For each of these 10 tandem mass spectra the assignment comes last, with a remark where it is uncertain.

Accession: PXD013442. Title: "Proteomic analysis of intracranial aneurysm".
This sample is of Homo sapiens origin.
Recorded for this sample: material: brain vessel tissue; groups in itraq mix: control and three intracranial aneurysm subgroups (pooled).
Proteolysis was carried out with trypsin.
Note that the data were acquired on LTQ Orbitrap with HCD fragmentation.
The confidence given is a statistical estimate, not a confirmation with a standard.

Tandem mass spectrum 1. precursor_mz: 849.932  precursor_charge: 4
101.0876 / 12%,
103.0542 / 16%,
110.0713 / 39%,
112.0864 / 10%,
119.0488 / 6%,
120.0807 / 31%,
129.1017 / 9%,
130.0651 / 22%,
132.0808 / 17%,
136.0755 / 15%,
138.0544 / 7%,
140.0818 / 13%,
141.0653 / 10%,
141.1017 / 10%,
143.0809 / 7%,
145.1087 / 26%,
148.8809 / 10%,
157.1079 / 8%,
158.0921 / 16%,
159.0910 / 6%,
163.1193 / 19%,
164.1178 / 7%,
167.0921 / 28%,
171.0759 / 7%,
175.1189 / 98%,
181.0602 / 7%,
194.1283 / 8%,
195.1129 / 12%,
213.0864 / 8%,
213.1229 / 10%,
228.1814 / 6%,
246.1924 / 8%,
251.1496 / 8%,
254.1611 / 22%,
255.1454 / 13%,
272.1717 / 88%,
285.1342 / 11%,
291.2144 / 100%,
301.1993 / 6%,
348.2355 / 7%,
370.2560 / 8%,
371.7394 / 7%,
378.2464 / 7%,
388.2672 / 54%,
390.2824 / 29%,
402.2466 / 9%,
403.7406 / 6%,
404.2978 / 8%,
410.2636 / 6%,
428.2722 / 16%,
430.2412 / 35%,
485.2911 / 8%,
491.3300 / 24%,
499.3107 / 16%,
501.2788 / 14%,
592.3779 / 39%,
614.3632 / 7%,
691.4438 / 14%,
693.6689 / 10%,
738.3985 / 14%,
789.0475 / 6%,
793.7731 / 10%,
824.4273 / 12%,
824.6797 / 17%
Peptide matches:
* (itraq4)-WERPFEVK(itraq4)DTEEEDFHVDQVTTVK(itraq4) isolated at M+1 [0.85]
PTMs: an iTRAQ 4-plex tag on the N-terminus, an iTRAQ 4-plex tag on K8 and an iTRAQ 4-plex tag on K24
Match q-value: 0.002
Annotation: 110.07: imm H; 112.09: imm R-NH3; 120.08: imm F; 145.11: tag ion; 159.09: imm W; 291.21: y1; 390.28: y2; 491.33: y3; 592.38: y4; 691.44: y5; 693.67: b14 3+; 738.40: b9 2+

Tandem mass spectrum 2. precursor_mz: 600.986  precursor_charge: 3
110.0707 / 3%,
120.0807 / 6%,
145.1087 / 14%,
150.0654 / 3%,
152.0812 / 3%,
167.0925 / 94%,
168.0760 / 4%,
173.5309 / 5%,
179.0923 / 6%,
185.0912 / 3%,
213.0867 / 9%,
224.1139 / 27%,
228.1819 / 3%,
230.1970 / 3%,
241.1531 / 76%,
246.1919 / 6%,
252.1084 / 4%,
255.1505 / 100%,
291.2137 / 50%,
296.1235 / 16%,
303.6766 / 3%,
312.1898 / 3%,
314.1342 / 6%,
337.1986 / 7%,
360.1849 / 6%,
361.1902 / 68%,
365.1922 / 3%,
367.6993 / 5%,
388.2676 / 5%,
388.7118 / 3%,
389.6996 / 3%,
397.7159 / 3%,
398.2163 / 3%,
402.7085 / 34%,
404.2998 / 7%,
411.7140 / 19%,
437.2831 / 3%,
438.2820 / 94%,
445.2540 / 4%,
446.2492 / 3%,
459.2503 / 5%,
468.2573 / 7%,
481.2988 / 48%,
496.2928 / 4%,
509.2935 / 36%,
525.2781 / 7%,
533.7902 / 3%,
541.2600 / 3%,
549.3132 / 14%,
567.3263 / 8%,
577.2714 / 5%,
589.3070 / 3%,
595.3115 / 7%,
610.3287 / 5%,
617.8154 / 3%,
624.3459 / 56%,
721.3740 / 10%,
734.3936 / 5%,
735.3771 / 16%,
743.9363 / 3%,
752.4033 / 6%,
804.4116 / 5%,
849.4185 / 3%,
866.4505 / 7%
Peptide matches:
* (itraq4)-LGH(cam)PDTLNQGEFK(itraq4) [0.70]
Annotation: 110.07: imm H; 120.08: imm F; 145.11: tag ion; 185.09: int(PD-CO); 213.09: int(PD); 224.11: int(GH(cam)-CO); 230.20: a1; 252.11: int(GH(cam)); 255.15: b3 2+; 291.21: y1; 296.12: int(PDT-H2O); 303.68: b4 2+; 314.13: int(PDT); 361.19: b5 2+; 367.70: y5-H2O 2+; 402.71: b6-H2O 2+; 411.71: b6 2+; 438.28: y2; 459.25: b7-H2O 2+; 468.26: b7 2+; 481.30: a3; 509.29: b3; 525.28: b8 2+; 541.26: int(PDTLN); 549.31: y3-H2O; 567.33: y3; 589.31: b9 2+; 595.31: parent-NH3 3+; 617.82: b10 2+; 624.35: y4; 721.37: b5; 734.39: y5-H2O; 735.38: y5-NH3; 752.40: y5; 804.41: b6-H2O; 849.42: y6-NH3; 866.45: y6

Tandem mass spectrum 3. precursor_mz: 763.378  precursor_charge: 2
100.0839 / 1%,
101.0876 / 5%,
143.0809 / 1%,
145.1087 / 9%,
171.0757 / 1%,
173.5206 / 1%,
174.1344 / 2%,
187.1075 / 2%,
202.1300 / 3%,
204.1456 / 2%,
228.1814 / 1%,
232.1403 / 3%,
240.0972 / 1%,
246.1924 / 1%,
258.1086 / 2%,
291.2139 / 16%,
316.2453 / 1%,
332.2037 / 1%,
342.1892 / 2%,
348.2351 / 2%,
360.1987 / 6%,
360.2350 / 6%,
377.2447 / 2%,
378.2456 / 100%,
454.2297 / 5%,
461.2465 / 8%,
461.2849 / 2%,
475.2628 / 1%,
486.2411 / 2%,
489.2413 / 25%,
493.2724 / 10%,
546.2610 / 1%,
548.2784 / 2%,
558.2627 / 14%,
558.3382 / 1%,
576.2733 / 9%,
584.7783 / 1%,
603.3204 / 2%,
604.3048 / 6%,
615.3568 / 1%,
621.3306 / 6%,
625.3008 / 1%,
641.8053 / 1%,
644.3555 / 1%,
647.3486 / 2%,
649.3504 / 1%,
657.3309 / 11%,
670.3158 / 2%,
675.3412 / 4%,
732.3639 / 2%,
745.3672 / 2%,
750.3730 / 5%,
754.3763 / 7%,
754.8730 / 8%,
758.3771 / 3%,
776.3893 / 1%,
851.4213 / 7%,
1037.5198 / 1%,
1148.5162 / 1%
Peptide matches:
* (itraq4)-SQESVTEQDSK(itraq4) [0.99]
PTMs: an iTRAQ 4-plex tag on the N-terminus and an iTRAQ 4-plex tag on K11
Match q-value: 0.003
Specificity: one end was not made by the enzyme
Annotation: 145.11: tag ion; 187.11: int(SV); 204.15: a1; 232.14: b1; 240.10: int(QE-H2O); 258.11: int(QE); 291.21: y1; 332.20: a2; 342.19: b2-H2O; 360.20: b2; 360.24: y2-H2O; 378.25: y2; 461.25: a3; 475.26: y3-H2O; 489.24: b3; 493.27: y3; 548.28: a4; 558.26: b4-H2O; 576.27: b4; 603.32: y4-H2O; 604.30: y4-NH3; 621.33: y4; 647.35: a5; 657.33: b5-H2O; 675.34: b5; 732.36: y5-H2O; 750.37: y5; 754.38: parent-H2O 2+; 754.87: parent-NH3 2+; 758.38: b6-H2O; 776.39: b6; 851.42: y6; 1037.52: y8; 1148.52: b9

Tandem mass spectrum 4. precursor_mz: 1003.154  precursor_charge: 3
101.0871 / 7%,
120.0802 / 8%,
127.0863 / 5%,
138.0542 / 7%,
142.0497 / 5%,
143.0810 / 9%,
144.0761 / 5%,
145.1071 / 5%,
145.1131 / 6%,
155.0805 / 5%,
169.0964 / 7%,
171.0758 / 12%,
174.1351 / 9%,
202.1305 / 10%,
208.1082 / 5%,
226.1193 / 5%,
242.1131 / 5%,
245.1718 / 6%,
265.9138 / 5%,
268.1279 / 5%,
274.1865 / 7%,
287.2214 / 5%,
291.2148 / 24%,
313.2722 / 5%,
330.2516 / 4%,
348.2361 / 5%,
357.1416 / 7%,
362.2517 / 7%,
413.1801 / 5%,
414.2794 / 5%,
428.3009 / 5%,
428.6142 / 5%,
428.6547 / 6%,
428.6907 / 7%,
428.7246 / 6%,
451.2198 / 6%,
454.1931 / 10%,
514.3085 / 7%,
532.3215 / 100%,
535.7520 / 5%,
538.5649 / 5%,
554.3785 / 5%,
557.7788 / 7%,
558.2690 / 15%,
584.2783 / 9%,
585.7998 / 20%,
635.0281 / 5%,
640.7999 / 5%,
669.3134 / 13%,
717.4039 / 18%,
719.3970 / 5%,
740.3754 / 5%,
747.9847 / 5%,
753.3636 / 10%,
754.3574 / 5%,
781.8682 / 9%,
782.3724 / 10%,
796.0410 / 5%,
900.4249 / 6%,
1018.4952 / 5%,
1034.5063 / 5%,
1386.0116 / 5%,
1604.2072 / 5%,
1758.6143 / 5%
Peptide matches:
* (itraq4)-GAP(ox)GDRGEP(ox)GPP(ox)GPAGFAGPP(ox)GADGQP(ox)GAK(itraq4) [0.35]
Annotation: 120.08: imm F; 127.09: int(GP-CO); 143.08: int(P(ox)G-CO); 155.08: int(GP); 169.10: int(PA); 171.08: int(P(ox)G); 174.14: a1; 202.13: b1; 226.12: int(GPA); 242.11: int(QP(ox)); 245.17: a2; 268.13: int(P(ox)GP); 274.19: y1-NH3; 291.21: y1; 357.14: int(AP(ox)GD); 362.25: y2; 454.19: int(PP(ox)GAD); 514.31: y4-H2O; 532.32: y4; 535.75: b10 2+; 558.27: b5; 584.28: b11 2+; 585.80: y11 2+; 640.80: b12 2+; 669.31: b13 2+; 717.40: y6; 753.36: b15 2+; 754.36: b7-NH3; 781.87: b16 2+; 782.37: b16 2+ isotope; 900.42: b8

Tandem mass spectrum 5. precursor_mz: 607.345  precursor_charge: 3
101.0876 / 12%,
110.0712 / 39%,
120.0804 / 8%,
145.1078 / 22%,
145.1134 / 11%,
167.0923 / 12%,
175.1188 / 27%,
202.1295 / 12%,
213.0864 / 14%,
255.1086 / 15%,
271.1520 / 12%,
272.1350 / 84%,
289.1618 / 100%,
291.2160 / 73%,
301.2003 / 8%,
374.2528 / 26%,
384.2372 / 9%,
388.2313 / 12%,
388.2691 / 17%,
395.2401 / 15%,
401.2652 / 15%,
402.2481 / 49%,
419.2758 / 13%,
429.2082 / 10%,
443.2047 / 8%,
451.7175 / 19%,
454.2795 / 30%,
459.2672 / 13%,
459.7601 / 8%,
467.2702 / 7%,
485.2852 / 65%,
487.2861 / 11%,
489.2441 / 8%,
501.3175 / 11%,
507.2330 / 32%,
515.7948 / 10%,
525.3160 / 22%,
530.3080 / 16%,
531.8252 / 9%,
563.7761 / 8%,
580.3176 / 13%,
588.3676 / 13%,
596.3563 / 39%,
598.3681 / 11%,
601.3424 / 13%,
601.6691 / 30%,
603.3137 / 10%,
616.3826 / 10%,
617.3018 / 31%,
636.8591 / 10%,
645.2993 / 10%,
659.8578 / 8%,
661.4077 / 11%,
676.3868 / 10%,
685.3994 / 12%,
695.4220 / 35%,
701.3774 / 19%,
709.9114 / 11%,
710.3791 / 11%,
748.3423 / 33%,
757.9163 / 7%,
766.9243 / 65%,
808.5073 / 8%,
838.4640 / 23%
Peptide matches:
* (itraq4)-AE(cam)NELK(itraq4)ELEQK(itraq4) [0.60]
* (itraq4)-AENE(cam)LK(itraq4)ELEQK(itraq4) [0.10]
The fragments leave the site open.
Annotation (first sequence): 291.22: y1; 401.27: y2-H2O; 402.25: y2-NH3; 419.28: y2; 515.79: b6 2+; 530.31: y3-H2O; 531.83: y6 2+; 580.32: b7 2+; 588.37: y7 2+; 601.34: parent-H2O 3+; 601.67: parent-NH3 3+; 617.30: a4; 636.86: b8 2+; 645.30: b4; 661.41: y4; 701.38: b9 2+; 709.91: y9 2+

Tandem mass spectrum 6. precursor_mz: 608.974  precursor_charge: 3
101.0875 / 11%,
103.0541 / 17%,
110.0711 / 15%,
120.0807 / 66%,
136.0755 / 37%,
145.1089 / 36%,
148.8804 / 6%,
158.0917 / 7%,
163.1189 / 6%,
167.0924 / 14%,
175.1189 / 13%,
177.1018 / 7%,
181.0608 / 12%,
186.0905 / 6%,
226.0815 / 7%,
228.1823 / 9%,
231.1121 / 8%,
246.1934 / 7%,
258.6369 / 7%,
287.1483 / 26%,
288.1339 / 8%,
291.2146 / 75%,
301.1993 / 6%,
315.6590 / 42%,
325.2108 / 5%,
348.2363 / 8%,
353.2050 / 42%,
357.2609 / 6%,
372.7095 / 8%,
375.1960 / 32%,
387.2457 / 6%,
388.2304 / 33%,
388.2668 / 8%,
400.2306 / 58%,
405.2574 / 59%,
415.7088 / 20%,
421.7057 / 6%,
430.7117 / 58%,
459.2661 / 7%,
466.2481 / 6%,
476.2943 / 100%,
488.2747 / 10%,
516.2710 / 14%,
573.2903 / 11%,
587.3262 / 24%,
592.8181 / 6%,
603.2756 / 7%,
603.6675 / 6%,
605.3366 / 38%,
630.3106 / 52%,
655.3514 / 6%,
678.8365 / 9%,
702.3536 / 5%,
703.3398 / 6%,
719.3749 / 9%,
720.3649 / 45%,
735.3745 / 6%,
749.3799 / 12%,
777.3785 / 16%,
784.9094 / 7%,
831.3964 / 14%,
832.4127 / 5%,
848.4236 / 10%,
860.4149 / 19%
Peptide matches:
* (itraq4)-AHYGGFTVQN(deam)EANK(itraq4) [0.99]
PTMs: an iTRAQ 4-plex tag on the N-terminus, deamidation on N10 and an iTRAQ 4-plex tag on K14
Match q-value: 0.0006
Annotation: 110.07: imm H; 120.08: imm F; 136.08: imm Y; 145.11: tag ion; 258.64: b3 2+; 287.15: b4 2+; 291.21: y1; 315.66: b5 2+; 325.21: a2; 353.21: b2; 387.25: y2-H2O; 388.23: y2-NH3; 405.26: y2; 415.71: y6-H2O 2+; 430.71: b7-H2O 2+; 459.27: y3-NH3; 476.29: y3; 488.27: a3; 516.27: b3; 573.29: b4; 587.33: y4-H2O; 605.34: y4; 630.31: b5; 702.35: y5-H2O; 703.34: y5-NH3; 720.36: y5; 749.38: a6; 777.38: b6; 831.40: y6-NH3; 848.42: y6; 860.41: b7-H2O

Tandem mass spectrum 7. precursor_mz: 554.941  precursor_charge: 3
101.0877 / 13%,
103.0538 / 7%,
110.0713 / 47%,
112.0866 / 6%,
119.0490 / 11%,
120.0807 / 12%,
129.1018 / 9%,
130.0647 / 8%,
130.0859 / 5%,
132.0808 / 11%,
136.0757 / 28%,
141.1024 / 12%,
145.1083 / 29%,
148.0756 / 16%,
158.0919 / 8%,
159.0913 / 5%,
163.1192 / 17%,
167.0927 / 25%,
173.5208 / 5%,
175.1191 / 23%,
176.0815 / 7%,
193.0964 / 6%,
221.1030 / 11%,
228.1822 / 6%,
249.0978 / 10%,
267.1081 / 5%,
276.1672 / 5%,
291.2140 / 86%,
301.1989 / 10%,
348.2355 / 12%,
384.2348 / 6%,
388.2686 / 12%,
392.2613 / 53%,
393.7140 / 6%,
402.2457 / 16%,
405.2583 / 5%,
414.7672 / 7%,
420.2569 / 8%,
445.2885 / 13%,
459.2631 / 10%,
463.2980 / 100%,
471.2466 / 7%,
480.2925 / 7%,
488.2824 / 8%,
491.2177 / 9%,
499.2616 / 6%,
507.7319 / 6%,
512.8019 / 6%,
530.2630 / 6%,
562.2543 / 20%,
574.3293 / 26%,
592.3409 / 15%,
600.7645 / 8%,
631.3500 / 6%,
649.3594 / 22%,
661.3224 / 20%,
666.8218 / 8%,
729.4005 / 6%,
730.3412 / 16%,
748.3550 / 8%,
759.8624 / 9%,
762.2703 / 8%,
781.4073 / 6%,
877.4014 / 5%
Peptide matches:
* (itraq4)-WC(cam)AVSEHE(cam)ATK(itraq4) [0.45]
* (itraq4)-WC(cam)AVSEH(cam)EATK(itraq4) [0.30]
The fragments leave the site open.
Annotation (first sequence): 110.07: imm H; 145.11: tag ion; 159.09: imm W; 249.10: int(EH-H2O); 267.11: int(EH); 291.21: y1; 392.26: y2; 393.71: y5 2+; 445.29: y3-H2O; 463.30: y3; 491.22: b2; 507.73: b7 2+; 562.25: b3; 600.76: b8 2+; 631.35: y4-H2O; 649.36: y4; 661.32: b4; 666.82: y10 2+; 730.34: b5-H2O; 748.36: b5; 877.40: b6

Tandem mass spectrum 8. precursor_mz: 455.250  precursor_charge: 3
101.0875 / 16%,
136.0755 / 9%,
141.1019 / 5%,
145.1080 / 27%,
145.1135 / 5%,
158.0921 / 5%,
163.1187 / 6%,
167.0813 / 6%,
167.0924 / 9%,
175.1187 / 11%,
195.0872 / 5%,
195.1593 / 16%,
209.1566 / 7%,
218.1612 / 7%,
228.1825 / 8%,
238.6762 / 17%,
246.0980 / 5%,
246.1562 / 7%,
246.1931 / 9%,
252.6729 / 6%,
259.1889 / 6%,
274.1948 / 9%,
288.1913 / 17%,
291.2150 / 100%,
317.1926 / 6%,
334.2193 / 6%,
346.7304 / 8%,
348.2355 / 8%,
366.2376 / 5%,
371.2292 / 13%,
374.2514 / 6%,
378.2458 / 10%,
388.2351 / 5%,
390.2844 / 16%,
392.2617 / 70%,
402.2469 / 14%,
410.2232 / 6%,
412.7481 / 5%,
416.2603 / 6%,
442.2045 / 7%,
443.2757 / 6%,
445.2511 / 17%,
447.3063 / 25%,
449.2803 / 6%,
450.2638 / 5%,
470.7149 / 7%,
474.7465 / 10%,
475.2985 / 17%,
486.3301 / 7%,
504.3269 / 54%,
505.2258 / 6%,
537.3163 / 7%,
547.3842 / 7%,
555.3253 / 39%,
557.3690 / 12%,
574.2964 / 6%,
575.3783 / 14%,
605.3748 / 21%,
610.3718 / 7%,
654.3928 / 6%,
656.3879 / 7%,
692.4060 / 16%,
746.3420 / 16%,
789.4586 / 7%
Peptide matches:
* (itraq4)-K(itraq4)SE(cam)EEVAAR [0.20]
* (itraq4)-K(itraq4)SEE(cam)EVAAR [0.20]
The fragments leave the site open.
Annotation (first sequence): 145.11: tag ion; 158.09: y1-NH3; 175.12: y1; 209.16: b1 2+; 246.16: y2; 252.67: b2 2+; 317.19: y3; 410.22: b4 2+; 416.26: y4; 474.75: b5 2+; 486.33: b2-H2O

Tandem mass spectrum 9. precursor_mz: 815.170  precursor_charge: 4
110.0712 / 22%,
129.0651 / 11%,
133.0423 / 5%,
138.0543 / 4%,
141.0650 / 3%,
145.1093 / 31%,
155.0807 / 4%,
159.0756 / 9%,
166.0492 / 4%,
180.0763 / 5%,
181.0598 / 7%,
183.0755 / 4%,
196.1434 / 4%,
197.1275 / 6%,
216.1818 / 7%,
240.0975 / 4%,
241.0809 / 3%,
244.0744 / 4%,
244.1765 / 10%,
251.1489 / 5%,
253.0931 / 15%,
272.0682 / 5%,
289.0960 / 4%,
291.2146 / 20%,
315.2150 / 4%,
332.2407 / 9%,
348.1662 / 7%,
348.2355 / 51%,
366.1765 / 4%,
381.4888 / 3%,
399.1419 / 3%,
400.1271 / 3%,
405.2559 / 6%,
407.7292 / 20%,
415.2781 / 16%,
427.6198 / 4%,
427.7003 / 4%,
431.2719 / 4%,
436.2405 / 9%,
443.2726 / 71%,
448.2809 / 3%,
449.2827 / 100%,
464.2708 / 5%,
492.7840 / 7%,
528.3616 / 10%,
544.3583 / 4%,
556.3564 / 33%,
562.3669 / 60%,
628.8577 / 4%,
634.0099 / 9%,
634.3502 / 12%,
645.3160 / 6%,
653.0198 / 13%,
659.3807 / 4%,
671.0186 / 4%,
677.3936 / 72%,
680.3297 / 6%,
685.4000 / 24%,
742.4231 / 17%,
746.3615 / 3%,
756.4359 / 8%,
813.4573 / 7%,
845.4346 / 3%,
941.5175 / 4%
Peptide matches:
* (itraq4)-VAQLE(cam)AQC(cam)QEPC(cam)K(itraq4)DTVQIHDITGK(itraq4) [0.55]
* (itraq4)-VAQLEAQC(cam)QEPC(cam)K(itraq4)DTVQIH(cam)DITGK(itraq4) [0.10]
The fragments leave the site open.
Annotation (first sequence): 110.07: imm H; 133.04: imm C(cam); 141.07: int(TG-H2O); 145.11: tag ion; 159.08: int(TG); 216.18: a1; 244.18: b1; 251.15: int(IH); 253.09: int(HD); 289.10: int(QC(cam)); 291.21: y1; 315.22: b2; 348.24: y2; 366.18: int(IHD); 407.73: y6 2+; 415.28: a3; 431.27: y3-H2O; 443.27: b3; 449.28: y3; 464.27: y7 2+; 528.36: a4; 544.36: y4-H2O; 556.36: b4; 562.37: y4; 634.01: y14 3+; 634.35: y14 3+ isotope; 645.32: int(PC(cam)K(itraq4)D); 659.38: y5-H2O; 677.39: y5; 742.42: b5; 746.36: int(PC(cam)K(itraq4)DT); 813.46: b6; 845.43: int(PC(cam)K(itraq4)DTV); 941.52: b7

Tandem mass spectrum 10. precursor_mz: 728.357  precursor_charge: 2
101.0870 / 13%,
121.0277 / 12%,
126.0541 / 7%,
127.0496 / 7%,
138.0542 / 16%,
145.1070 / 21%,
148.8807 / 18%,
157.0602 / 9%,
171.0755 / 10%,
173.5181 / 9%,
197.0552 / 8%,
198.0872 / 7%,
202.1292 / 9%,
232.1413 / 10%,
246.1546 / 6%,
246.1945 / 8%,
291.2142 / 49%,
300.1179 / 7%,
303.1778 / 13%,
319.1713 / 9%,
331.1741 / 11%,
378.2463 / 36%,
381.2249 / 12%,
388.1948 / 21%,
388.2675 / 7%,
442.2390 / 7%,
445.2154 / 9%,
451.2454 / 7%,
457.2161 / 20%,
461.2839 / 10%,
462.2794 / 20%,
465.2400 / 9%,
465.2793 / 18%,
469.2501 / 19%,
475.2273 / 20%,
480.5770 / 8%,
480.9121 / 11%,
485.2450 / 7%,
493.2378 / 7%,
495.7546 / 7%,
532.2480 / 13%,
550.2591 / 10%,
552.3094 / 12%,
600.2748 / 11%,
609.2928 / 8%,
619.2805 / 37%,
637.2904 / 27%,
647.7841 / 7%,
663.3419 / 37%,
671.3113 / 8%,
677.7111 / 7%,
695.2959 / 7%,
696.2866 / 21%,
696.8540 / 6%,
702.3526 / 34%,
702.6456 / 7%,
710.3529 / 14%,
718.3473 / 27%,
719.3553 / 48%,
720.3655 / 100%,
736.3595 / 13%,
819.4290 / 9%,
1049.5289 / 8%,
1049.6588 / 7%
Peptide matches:
* (itraq4)-SSSSGSVGE(-h2o)SSSK(itraq4) [0.90]
PTMs: an iTRAQ 4-plex tag on the N-terminus, dehydration on E9 and an iTRAQ 4-plex tag on K13
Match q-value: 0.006
Annotation: 232.14: b1; 291.21: y1; 319.17: b2; 378.25: y2; 388.19: b3-H2O; 465.24: a4; 465.28: y3; 475.23: b4-H2O; 493.24: b4; 532.25: b5-H2O; 550.26: b5; 552.31: y4; 609.29: a6; 619.28: b6-H2O; 637.29: b6; 663.34: y5; 702.35: y6-H2O; 718.35: b7-H2O; 719.36: parent-H2O 2+; 720.37: y6; 736.36: b7; 819.43: y7